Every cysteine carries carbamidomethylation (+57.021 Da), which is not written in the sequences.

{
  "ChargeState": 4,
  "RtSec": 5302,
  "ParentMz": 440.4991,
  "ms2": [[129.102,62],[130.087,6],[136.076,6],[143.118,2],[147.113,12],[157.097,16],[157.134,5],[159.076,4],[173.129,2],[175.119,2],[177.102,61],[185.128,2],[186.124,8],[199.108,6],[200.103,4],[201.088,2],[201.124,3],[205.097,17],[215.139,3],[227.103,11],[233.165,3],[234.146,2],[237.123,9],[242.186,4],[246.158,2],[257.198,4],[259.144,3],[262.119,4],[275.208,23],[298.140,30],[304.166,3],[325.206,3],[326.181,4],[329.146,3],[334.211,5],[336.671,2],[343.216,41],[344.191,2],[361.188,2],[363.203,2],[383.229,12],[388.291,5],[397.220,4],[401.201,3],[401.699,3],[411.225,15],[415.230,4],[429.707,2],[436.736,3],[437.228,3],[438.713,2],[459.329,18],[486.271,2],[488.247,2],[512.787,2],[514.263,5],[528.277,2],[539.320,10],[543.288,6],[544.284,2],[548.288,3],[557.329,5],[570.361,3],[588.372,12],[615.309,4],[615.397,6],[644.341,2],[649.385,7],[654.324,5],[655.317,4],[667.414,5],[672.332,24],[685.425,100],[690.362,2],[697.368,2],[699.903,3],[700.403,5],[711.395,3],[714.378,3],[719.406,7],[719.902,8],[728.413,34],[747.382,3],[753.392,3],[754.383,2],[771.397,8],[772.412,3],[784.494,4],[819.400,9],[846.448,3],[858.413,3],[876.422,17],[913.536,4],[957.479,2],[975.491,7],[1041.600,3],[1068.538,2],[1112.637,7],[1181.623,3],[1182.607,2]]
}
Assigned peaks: 147.11 is y1 +K; 275.21 is y2 +K; 388.29 is y3 +I; 459.33 is y4 +A; 588.37 is y5 +E; 685.43 is y6 +P; 343.22 is y6++; 784.49 is y7 +V; 913.54 is y8 +E; 1041.60 is y9 +Q; 1112.64 is y10 +A; 699.90 is y13++ +TGK; 728.41 is y14++ +G; 157.10 is b2 +VG; 304.17 is b3 +F; 361.19 is b4 +G; 846.45 is b9; 975.49 is b10 +E; 488.25 is b10++; 130.09 is y1-NH3; 257.20 is y2-H2O; 570.36 is y5-H2O; 667.41 is y6-H2O; 334.21 is y6-H2O++; 512.79 is y9-NH3++; 719.41 is y14-H2O++; 719.90 is y14-NH3++; 957.48 is b10-H2O; 129.10 is a2; 157.13 is internal AI-CO; 159.08 is internal GT; 177.10 is internal GF-CO; 185.13 is internal AI; 186.12 is internal GK; 199.11 is internal PE-CO; 200.10 is internal AQ; 201.09 is internal EA; 205.10 is internal GF; 227.10 is internal PE; 242.19 is internal IK; 262.12 is internal GFG; 298.14 is internal PEA; 329.15 is internal AQE; 344.19 is internal GTGK; 411.23 is internal PEAI; 539.32 is internal PEAIK; 700.40 is y13++ iso1
First choice: VGFGTGKAQEVPEAIKK (confident)
Mods: none; Elemental formula: C79H131N21O24; Calculated monoisotopic mass: 1757.9676 Da; Precursor mass error: -0.2 ppm; Matched intensity: 72%; Backbone bonds with an ion: 13 of 16; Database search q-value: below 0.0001; From protein: Small ribosomal subunit protein uS5 (rpsE, P66578); Residues: 46-62; Species: Staphylococcus aureus; Order not fixed by the main ion series: V1-G2, T5-K7

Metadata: Origin (species): Staphylococcus aureus. Digestion was done with trypsin.